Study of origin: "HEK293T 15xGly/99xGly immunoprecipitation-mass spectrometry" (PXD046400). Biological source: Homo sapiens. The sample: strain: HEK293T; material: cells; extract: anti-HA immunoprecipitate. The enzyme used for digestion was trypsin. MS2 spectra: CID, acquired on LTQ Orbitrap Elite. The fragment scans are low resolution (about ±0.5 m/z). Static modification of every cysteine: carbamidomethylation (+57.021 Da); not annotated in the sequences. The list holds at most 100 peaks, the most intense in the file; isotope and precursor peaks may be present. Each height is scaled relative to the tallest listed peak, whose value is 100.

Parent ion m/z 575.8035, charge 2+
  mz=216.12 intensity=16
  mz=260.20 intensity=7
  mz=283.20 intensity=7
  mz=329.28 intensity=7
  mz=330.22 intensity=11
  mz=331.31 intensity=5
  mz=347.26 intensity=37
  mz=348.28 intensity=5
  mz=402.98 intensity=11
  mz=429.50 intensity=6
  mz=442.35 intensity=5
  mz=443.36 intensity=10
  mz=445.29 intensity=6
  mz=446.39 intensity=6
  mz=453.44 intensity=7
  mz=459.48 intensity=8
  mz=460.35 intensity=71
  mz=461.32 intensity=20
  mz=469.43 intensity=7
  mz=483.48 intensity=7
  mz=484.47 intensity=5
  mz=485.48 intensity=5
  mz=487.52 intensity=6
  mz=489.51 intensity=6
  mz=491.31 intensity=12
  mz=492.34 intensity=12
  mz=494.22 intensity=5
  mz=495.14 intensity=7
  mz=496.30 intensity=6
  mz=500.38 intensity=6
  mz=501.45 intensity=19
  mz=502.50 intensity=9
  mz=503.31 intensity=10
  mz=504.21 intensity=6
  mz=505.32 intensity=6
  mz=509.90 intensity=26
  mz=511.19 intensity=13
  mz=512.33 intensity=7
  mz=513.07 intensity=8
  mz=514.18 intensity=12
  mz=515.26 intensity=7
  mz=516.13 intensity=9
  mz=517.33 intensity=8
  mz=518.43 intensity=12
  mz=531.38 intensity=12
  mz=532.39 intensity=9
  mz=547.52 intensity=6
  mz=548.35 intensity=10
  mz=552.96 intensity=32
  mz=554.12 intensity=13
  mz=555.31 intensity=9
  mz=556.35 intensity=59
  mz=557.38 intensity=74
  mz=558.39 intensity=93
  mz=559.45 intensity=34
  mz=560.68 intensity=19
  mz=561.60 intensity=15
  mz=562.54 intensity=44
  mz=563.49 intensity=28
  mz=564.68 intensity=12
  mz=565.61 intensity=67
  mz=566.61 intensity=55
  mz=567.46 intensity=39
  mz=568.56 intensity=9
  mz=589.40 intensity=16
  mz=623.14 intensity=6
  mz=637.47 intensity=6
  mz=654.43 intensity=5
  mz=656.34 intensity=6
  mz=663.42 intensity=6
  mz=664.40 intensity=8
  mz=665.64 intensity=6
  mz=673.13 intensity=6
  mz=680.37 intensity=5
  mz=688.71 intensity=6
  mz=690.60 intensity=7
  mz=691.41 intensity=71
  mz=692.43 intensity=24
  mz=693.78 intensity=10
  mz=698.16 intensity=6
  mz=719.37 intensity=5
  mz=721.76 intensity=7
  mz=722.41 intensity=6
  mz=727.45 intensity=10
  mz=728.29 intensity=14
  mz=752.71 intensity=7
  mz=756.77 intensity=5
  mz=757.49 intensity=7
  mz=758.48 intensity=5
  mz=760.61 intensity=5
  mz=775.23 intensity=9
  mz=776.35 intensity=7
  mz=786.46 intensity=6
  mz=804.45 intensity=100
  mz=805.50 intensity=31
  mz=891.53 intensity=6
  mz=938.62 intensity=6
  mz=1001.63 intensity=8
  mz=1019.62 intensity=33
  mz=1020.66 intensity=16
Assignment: VLYDAEISQI
Probability: 0.99
Modifications: none; Molecular formula: C52H83N11O18; Calculated monoisotopic mass: 1149.5918 Da; Precursor mass error: +0.6 ppm; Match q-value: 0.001; Taxon: Homo sapiens; Observed mass: 1149.592 Da; Termini: one end was not made by the enzyme; Residues whose order the peaks leave open: V1-D4
Annotation:
  260.20 y2
  329.28 y3-H2O
  330.22 y3-NH3
  347.26 y3
  442.35 y4-H2O
  443.36 y4-NH3
  460.35 y4
  461.32 y4 M+1
  491.31 b4
  589.40 y5
  663.42 a6
  691.41 b6
  692.43 b6 M+1
  757.49 y7-H2O
  786.46 b7-H2O
  804.45 b7
  805.50 b7 M+1
  891.53 b8
  1001.63 b9-H2O
  1019.62 b9
  1020.66 b9 M+1